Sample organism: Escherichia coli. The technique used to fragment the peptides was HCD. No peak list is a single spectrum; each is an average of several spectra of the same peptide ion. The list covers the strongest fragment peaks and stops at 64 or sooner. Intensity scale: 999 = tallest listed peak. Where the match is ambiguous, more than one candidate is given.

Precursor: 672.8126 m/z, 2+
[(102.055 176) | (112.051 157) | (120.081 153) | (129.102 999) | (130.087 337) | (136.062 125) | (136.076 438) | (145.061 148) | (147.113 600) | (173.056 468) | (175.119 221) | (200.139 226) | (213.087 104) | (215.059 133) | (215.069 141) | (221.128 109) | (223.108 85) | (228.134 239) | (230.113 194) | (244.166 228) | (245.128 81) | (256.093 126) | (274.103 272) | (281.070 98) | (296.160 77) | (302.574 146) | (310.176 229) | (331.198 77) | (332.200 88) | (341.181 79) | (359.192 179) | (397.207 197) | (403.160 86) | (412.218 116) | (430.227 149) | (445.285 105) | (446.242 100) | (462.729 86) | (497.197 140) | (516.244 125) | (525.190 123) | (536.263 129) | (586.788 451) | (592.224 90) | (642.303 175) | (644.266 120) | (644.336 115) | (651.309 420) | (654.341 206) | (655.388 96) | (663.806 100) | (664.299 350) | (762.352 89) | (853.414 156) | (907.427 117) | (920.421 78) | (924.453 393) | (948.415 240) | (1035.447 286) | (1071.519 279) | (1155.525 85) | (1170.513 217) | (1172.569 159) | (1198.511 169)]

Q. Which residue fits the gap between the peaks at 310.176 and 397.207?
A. The distance between the peaks is 87.031, which fits the residue mass of serine (S), 87.032.

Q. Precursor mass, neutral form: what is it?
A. 1343.611 Da; that is (m/z − 1.00728) times 2.

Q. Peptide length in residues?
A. Peptide length = 11 residues.

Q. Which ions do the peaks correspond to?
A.
129.102: y1-H2O
147.113: y1
173.056: b1
586.788: y10²⁺
136.076: imm. Y
924.453: y8
664.299: p-NH3²⁺
130.087: y1-NH3
1035.447: b9
1071.519: y9
274.103: b2
948.415: b8
310.176: y2
1170.513: a10
397.207: y3
102.055: imm. E
1198.511: b10
1172.569: y10
853.414: y7
120.081: imm. F
145.061: a1
536.263: y9²⁺
256.093: b2-H2O
907.427: y8-NH3
663.806: p-H2O²⁺
762.352: b6
462.729: y8²⁺
403.160: b3-H2O
920.421: a8

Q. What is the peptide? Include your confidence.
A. [Carbamyl]-ETFANRGESYK (confidence 99%)